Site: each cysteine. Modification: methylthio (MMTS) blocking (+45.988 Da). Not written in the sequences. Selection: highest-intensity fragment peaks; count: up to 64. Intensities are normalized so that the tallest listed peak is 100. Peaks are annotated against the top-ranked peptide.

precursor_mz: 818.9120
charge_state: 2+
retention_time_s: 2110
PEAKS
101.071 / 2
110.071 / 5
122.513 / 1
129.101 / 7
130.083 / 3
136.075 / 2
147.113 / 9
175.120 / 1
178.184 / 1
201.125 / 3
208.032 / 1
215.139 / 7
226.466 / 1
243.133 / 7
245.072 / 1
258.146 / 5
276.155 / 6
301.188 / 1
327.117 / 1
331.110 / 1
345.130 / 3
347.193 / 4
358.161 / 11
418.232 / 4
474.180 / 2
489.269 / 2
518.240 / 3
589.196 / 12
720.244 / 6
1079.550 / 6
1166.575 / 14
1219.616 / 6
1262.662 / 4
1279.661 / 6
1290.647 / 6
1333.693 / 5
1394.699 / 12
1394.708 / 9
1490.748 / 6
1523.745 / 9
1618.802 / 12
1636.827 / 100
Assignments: no ion series assigned
Sequence: no confident match
Neutral mass: 1635.809 Da

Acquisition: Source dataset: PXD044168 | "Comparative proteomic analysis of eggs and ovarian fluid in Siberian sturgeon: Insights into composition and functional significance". The sample material stems from Acipenser baerii. The peptides result from digestion with trypsin. What were the spectra measured on? Orbitrap Exploris 480.